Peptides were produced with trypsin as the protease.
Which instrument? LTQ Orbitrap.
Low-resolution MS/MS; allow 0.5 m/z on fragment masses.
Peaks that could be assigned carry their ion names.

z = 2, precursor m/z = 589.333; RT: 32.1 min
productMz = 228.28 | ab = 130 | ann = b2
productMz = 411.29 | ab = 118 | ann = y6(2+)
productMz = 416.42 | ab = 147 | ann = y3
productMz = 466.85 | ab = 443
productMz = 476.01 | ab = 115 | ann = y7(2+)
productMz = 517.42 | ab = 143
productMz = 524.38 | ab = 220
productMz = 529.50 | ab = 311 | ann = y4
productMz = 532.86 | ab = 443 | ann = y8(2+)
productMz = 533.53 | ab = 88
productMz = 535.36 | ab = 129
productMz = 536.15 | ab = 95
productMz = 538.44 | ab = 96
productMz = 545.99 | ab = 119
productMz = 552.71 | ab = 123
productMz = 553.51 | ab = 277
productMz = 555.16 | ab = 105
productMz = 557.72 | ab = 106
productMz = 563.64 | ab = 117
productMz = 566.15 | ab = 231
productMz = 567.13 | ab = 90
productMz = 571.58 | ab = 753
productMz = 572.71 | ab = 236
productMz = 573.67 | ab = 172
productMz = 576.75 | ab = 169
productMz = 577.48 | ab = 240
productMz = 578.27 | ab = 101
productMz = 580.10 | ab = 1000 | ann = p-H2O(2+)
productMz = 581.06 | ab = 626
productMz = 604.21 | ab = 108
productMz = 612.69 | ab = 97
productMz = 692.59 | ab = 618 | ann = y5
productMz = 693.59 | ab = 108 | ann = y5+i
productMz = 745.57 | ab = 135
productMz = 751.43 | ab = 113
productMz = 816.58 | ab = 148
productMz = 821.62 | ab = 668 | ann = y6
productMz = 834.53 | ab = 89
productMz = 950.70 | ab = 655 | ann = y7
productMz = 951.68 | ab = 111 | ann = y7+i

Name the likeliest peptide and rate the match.
LNEEYLIKR
Match confidence: near certain
Alternatives: none in contention